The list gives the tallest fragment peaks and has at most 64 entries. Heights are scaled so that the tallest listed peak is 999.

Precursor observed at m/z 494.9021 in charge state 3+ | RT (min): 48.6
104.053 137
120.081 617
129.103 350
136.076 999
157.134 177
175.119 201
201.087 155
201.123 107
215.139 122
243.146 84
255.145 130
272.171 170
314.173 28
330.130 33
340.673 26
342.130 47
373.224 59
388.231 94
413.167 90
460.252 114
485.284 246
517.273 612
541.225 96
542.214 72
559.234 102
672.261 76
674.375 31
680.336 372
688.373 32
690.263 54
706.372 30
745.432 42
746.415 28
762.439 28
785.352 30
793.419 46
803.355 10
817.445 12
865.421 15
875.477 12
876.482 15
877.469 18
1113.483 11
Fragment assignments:
y1	175.119
y2	272.171
y3	373.224
y4	460.252
y5	517.273
y6	680.336
y6^2+	340.673
y7	793.419
b5	559.234
b7	803.355
y2-NH3	255.145
b3-NH3	342.130
b4-NH3	413.167
b5-H2O	541.225
b5-NH3	542.214
b6-H2O	672.261
b7-H2O	785.352
internal-EA	201.087
internal-EAE	330.130
immonium M	104.053
immonium Y	136.076
Leading candidate: QTEAEMLYGSTPR
ID confidence: 99%
PTMs: none
Bond coverage: 8 of 12
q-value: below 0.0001
Precursor neutral mass: 1481.684 Da
Order not fixed by the main ion series: Q1-E5

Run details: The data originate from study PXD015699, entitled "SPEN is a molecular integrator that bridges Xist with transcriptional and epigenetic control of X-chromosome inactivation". organism=Mus musculus. The sample: material: nuclear extract; extract: GFP-trap immunoprecipitate. For digestion, trypsin was used. Instrument used: Q Exactive HF-X. Fragmentation used: HCD.